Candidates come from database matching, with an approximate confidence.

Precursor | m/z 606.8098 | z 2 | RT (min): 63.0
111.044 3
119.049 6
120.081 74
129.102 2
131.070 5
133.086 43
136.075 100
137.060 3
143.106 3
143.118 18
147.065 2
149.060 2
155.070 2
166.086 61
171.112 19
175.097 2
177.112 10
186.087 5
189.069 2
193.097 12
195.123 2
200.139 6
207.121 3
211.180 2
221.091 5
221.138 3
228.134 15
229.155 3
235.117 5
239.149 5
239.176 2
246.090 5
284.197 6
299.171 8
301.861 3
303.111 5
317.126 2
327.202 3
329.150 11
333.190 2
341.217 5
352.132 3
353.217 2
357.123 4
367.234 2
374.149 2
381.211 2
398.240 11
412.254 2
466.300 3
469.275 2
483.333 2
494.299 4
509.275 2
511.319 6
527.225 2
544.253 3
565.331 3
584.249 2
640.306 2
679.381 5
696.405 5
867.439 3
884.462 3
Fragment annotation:
- y1 +F, 166.086
- y2 +Y, 329.150
- b2 +AV, 171.112
- b3 +L, 284.197
- b4 +N, 398.240
- b5 +I, 511.319
- b7 +AN, 696.405
- b9 +MG, 884.462
- b4-17, 381.211
- b5-17, 494.299
- b6-17, 565.331
- b7-17, 679.381
- b9-17, 867.439
- a2, 143.118
- int. AN, 186.087
- int. MG, 189.069
- int. GY-28, 193.097
- int. LN-28, 200.139
- int. GY, 221.091
- int. LN, 228.134
- int. NM, 246.090
- int. NIA, 299.171
- int. NMG, 303.111
- int. ANM, 317.126
- int. VLN, 327.202
- int. LNI, 341.217
- int. MGY, 352.132
- int. ANMG, 374.149
- int. LNIA, 412.254
- imm F, 120.081
- imm Y, 136.075
Assignment: AVLNIANMGYF - 0.99
Precursor error: +3.4 ppm; Matched intensity: 75%; Bond coverage: 7 of 10; Measured neutral mass: 1211.605 Da; Specificity: one end was not made by the enzyme; Order taken from the database: A1-V2, A6-N7, M8-G9

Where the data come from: Proteolysis was carried out with trypsin. Setup: Q Exactive, HCD.